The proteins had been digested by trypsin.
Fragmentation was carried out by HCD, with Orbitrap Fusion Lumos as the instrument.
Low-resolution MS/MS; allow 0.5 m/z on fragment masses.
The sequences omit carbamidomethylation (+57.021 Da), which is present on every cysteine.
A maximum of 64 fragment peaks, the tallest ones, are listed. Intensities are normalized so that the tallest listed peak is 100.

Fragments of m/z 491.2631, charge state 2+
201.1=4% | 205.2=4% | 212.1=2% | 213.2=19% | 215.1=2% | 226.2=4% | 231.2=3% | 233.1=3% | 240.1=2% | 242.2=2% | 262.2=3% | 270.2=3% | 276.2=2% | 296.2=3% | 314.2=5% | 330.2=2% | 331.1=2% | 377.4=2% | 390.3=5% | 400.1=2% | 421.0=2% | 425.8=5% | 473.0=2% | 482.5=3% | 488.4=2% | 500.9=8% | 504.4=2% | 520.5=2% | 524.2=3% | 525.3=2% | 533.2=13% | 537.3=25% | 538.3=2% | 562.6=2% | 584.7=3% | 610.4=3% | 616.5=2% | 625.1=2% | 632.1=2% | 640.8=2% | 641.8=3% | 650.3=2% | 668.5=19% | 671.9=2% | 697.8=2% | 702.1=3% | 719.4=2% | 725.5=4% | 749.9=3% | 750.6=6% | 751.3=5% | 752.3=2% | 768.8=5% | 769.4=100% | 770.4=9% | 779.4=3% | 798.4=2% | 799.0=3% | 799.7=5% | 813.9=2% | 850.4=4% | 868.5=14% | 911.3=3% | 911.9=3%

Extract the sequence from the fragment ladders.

Converting the precursor at m/z 491.2631 (2+) to neutral mass gives 980.512 Da.

y ladder, starting at 19.018 for water plus a proton, read from the C-terminus:
y2 262.2: +243.2 = possibly D + K/Q, or E + N, or G + W, or R + S
y3 390.3: +128.1 = K/Q
y4 537.3: +147.0 = F
y5 668.5: +131.2 = M
y6 769.4: +100.9 = T
y7 868.5: +99.1 = V
Mass difference, last y ion to MH+: 113.0 = L/I

Reading from the N-terminal end, the b series starts at a proton (1.007):
b2 213.2: +212.2 = possibly D + P, or L/I + V
b3 314.2: +101.0 = T

Putting the steps together: LVTMF(K/Q){243.2}. This is not a full sequence. Leu and Ile weigh the same, so both are written L.

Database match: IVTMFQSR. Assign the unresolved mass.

243.2 Da is SR, whose residues add up to 243.133.
Peptide mass: 980.511 Da (calculated).

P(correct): 0.99
Matched peaks: 213.2 [b2+], 262.2 [y2+], 296.2 [b3-H2O+], 314.2 [b3+], 390.3 [y3+], 537.3 [y4+], 538.3 [y4+ M+1], 650.3 [y5-H2O+], 668.5 [y5+], 769.4 [y6+], 770.4 [y6+ M+1], 850.4 [y7-H2O+], 868.5 [y7+]